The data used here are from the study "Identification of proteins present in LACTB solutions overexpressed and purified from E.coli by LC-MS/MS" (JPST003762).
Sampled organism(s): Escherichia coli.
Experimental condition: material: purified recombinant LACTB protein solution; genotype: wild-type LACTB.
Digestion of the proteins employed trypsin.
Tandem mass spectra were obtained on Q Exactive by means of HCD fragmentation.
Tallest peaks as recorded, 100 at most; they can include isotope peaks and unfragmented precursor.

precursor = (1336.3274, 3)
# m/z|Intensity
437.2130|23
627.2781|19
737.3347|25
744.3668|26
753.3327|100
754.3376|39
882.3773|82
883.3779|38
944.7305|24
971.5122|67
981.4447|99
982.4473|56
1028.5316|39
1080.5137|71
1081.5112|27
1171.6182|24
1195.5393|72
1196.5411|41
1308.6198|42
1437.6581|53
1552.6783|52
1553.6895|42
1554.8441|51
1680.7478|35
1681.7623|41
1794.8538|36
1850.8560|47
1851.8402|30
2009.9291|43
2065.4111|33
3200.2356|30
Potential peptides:
1) LIAEAMDKVGKEGVITVEDGTGLQDELDVVEGMQFDR, probability 0.90
Mods: none
Monoisotopic mass: 4005.9551 Da
Mass error: +1.3 ppm
Matched intensity: 81%
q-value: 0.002
Precursor neutral mass: 4005.960 Da
Peak assignments: [(753.33, "y(6)"), (981.44, "y(8)"), (882.38, "y(7)"), (1195.54, "y(10)"), (1080.51, "y(9)"), (971.51, "b(9)"), (982.45, "y(8) isotope"), (1437.66, "y(12)"), (1552.68, "y(13)"), (1554.84, "b(15)"), (1850.86, "y(16)"), (1308.62, "y(11)"), (1553.69, "y(13) isotope"), (1196.54, "y(10) isotope"), (1681.76, "y(14) isotope"), (754.34, "y(6) isotope"), (1028.53, "b(10)"), (883.38, "y(7) isotope"), (1680.75, "y(14)"), (1081.51, "y(9) isotope"), (744.37, "b(7)"), (437.21, "y(3)")]